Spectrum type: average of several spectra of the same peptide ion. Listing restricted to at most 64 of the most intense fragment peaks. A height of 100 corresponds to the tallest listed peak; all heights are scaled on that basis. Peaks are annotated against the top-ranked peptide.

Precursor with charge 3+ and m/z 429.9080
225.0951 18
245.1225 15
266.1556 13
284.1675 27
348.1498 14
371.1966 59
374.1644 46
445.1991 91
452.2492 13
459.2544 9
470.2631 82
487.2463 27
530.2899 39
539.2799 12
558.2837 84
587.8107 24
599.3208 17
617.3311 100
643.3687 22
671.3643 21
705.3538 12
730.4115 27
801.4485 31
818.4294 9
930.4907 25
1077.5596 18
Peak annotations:
m/z 617.33: y5
m/z 445.20: int PFEA
m/z 558.28: b5
m/z 470.26: y4
m/z 371.20: y3
m/z 374.16: int PFE
m/z 530.29: a5
m/z 801.45: y7
m/z 487.25: b4
m/z 284.17: y2
m/z 730.41: y6
m/z 930.49: y8
m/z 587.81: y10 2+
m/z 643.37: a6
m/z 671.36: b6
m/z 1077.56: y9
m/z 225.10: int SH
m/z 599.32: y5-H2O
m/z 245.12: int PF
m/z 348.15: int FEA
m/z 266.16: y2-H2O
m/z 452.25: y4-H2O
m/z 539.28: y9 2+
m/z 705.35: int PFEAIF
m/z 459.25: a4
m/z 818.43: b7
Putative peptide: LPFEAIFVSHK
Chance of being right: 0.99
Chemical formula: C63H94N14O15
Calculated mass: 1286.7023 Da
Residues whose order the peaks leave open: H10-K11

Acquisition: In terms of species, the sample is from Zea mays. The method of fragmentation was CID.